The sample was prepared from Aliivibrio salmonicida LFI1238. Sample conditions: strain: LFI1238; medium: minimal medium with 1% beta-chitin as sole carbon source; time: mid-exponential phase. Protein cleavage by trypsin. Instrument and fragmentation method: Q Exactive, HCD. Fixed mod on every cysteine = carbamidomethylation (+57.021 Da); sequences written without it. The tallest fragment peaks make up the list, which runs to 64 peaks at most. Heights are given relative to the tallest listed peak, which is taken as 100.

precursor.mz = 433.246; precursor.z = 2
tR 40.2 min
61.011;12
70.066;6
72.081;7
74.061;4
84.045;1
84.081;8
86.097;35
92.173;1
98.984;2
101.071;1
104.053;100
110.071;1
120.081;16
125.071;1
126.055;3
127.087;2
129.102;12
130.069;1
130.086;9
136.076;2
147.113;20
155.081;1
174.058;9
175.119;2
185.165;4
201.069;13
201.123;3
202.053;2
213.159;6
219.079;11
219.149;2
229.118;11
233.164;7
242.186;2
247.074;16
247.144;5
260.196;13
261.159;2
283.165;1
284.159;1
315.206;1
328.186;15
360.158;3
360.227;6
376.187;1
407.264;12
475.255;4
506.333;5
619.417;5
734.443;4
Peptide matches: {"MDLVFIK": "99%"}
Modifications: none; Elemental formula: C41H68N8O10S; Share of listed intensity explained: 83%; Backbone bonds with an ion: 6 of 6; Protein's organism: Aliivibrio salmonicida; Measured neutral mass: 864.477 Da; Order not shown by the fragments: none
Peak identities:
72.081  Imm-V
84.081  Imm-K-NH3
86.097  Imm-L/I
104.053  Imm-M
120.081  Imm-F
129.102  y1-H2O
130.086  y1-NH3
147.113  y1
185.165  internal LV-CO
201.123  internal DL-CO
213.159  internal LV
219.079  a2
219.149  internal VF-CO
229.118  internal DL
233.164  internal FI-CO
242.186  y2-H2O
247.074  b2
247.144  internal VF
260.196  y2
261.159  internal FI
328.186  internal DLV
360.158  b3
360.227  internal LVF
407.264  y3
475.255  internal DLVF
506.333  y4
619.417  y5
734.443  y6